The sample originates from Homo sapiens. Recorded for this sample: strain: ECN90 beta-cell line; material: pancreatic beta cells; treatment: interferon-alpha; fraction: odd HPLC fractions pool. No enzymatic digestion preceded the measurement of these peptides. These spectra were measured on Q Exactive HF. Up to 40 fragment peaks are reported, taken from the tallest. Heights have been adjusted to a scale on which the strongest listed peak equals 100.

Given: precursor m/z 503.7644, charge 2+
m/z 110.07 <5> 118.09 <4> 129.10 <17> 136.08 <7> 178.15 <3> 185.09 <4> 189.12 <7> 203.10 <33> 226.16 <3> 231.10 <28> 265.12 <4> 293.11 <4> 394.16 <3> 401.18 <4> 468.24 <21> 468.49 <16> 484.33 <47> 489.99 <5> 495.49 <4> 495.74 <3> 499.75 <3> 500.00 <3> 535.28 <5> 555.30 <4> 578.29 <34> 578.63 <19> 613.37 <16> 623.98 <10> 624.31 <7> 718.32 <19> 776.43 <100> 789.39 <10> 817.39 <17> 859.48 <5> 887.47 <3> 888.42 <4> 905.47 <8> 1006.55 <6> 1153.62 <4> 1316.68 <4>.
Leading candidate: TEYEPRVI, probability 99%
Mods: none; Monoisotopic mass: 1005.5131 Da; Precursor error: +1.1 ppm; Bonds covered: 4 of 7; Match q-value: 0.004; Residues the ladder does not order: P5-I8
Peak identities:
  776.43 y6
  484.33 y4
  203.10 a2
  231.10 b2
  613.37 y5
  905.47 y7
  136.08 imm(Y)
  265.12 int(EY-CO)
  293.11 int(EY)
  887.47 y7-H2O
  394.16 b3